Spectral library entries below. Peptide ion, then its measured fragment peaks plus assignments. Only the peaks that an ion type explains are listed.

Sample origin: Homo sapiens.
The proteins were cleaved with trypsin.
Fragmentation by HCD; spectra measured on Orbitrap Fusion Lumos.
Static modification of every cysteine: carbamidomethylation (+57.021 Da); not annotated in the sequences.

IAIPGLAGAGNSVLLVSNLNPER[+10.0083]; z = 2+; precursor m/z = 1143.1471
```
155.081 (0.09) <int PG>
185.128 (0.13) <b(2)>
268.168 (0.16) <int IPG>
339.203 (0.16) <int AIPG>
411.224 (0.12) <y(3)>
452.291 (0.11) <b(5)>
467.262 (0.10) <int PGLAGA>
638.344 (0.11) <y(5)>
839.426 (0.37) <y(7)>
937.509 (0.14) <y(19)-NH3++>
938.492 (0.27) <y(8)>
994.547 (1.00) <y(20)++>
1051.076 (0.12) <y(21)++>
1051.582 (0.24) <y(9)>
1164.665 (0.26) <y(10)>
1263.741 (0.14) <y(11)>
1521.821 (0.34) <y(14)>
1649.895 (0.51) <y(16)>
1720.917 (0.38) <y(17)>
1988.080 (0.18) <y(20)>
```
Confidence: firm, 99%

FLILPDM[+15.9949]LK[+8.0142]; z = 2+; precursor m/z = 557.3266
```
120.080 (0.52) <Imm-F>
137.116 (0.04) <y(1)-H2O>
199.180 (0.17) <int LI-CO>
213.086 (0.04) <int PD>
227.176 (0.14) <int LI>
233.165 (0.79) <a(2)>
261.160 (0.76) <b(2)>
314.169 (0.06) <y(5)++>
374.245 (0.22) <b(3)>
415.247 (0.07) <y(3)>
473.207 (0.06) <int LPDM[+15.9949]>
563.329 (0.38) <y(5)-CH4SO>
627.328 (1.00) <y(5)>
676.415 (0.22) <y(6)-CH4SO>
722.406 (0.04) <y(6)-H2O>
740.411 (0.46) <y(6)>
789.495 (0.18) <y(7)-CH4SO>
853.494 (0.42) <y(7)>
```
Confidence: firm, 99%

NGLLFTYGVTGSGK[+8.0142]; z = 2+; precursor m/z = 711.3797
```
120.080 (0.87) <Imm-F>
136.075 (0.81) <Imm-Y>
137.116 (0.16) <y(1)-H2O>
172.071 (0.43) <b(2)>
173.128 (0.13) <int VT-CO>
199.181 (0.16) <int LL-CO>
201.123 (0.15) <int VT>
227.177 (0.11) <int LL>
257.162 (0.16) <a(3)>
268.129 (0.13) <b(3)-NH3>
285.156 (1.00) <b(3)>
356.203 (0.16) <y(4)>
398.242 (0.11) <b(4)>
457.251 (0.34) <y(5)>
613.338 (0.29) <y(7)>
776.401 (0.41) <y(8)>
877.453 (0.65) <y(9)>
1024.519 (0.97) <y(10)>
1137.604 (0.77) <y(11)>
```
Confidence: firm, 99%

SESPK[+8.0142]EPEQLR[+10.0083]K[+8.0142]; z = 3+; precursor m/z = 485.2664
```
137.117 (0.32) <y(1)-H2O>
157.097 (0.09) <int SP-CO>
185.093 (0.08) <int SP>
189.087 (0.76) <a(2)>
199.072 (0.05) <b(2)-H2O>
217.082 (0.60) <b(2)>
234.170 (0.23) <int PK[+8.0142]>
273.181 (0.05) <y(4)-NH3++>
286.105 (0.05) <b(3)-H2O>
304.114 (0.08) <b(3)>
321.202 (0.08) <int SPK[+8.0142]>
363.213 (0.16) <int PK[+8.0142]E>
384.231 (0.05) <y(9)+++>
394.742 (0.17) <y(6)++>
413.242 (0.11) <y(10)+++>
434.321 (0.12) <y(3)>
450.248 (0.33) <int ESPK[+8.0142]>
479.265 (0.08) <parent-H2O+++>
518.307 (0.05) <y(8)-H2O++>
527.320 (0.20) <y(8)++>
562.381 (0.26) <y(4)>
566.836 (0.05) <y(9)-H2O++>
575.845 (0.49) <y(9)++>
610.353 (0.09) <y(10)-H2O++>
619.361 (0.75) <y(10)++>
666.324 (0.10) <b(6)>
674.879 (0.06) <y(11)-H2O++>
683.882 (0.06) <y(11)++>
691.425 (0.08) <y(5)>
788.476 (1.00) <y(6)>
899.502 (0.06) <y(7)-H2O>
917.516 (0.36) <y(7)>
1053.627 (0.13) <y(8)>
```
Confidence: firm, 99%

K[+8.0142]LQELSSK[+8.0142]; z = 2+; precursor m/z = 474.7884
```
137.116 (1.00) <y(1)-H2O>
155.127 (0.26) <y(1)>
250.201 (0.07) <b(2)>
329.190 (0.25) <y(3)>
371.194 (0.15) <int LQE>
442.276 (0.16) <y(4)>
571.319 (0.22) <y(5)>
681.367 (0.16) <y(6)-H2O>
682.354 (0.28) <y(6)-NH3>
699.378 (0.57) <y(6)>
794.451 (0.09) <b(7)>
812.464 (0.69) <y(7)>
```
Confidence: firm, 99%